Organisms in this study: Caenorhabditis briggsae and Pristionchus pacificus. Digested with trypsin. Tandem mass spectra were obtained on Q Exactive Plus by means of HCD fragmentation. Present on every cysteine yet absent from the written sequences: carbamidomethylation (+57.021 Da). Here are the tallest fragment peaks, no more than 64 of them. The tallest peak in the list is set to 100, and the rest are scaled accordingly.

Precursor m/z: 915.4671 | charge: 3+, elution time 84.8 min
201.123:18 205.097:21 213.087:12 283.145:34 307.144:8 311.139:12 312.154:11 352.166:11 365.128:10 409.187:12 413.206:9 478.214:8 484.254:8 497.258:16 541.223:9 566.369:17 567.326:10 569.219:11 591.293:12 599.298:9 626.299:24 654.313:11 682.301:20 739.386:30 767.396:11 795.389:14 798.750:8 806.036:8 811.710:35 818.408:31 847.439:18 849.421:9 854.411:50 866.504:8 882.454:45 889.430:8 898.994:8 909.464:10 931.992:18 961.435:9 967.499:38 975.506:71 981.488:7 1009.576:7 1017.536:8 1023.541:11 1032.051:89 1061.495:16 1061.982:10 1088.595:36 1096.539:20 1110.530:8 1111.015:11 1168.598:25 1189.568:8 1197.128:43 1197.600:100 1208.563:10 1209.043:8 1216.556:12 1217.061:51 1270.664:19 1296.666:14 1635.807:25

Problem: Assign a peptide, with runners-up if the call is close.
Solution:
* GFFGCILSVKPNQVTELDIENAHR, 99%

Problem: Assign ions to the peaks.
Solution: 497.258 = y4, 626.299 = y5, 739.386 = y6, 854.411 = y7, 967.499 = y8, 484.254 = y8^2, 1096.539 = y9, 1197.600 = y10, 599.298 = y10^2, 1296.666 = y11, 1635.807 = y14, 818.408 = y14^2, 882.454 = y15^2, 931.992 = y16^2, 975.506 = y17^2, 1032.051 = y18^2, 1088.595 = y19^2, 1168.598 = y20^2, 1197.128 = y21^2, 1270.664 = y22^2, 847.439 = y22^3, 205.097 = b2, 352.166 = b3, 409.187 = b4, 569.219 = b5, 682.301 = b6, 795.389 = b7, 981.488 = b9, 1023.541 = y18-NH3^2, 541.223 = a5, 654.313 = a6, 767.396 = a7, 909.464 = prec-H2O^3, 201.123 = int(LS), 365.128 = int(FGC), 478.214 = int(FGCI)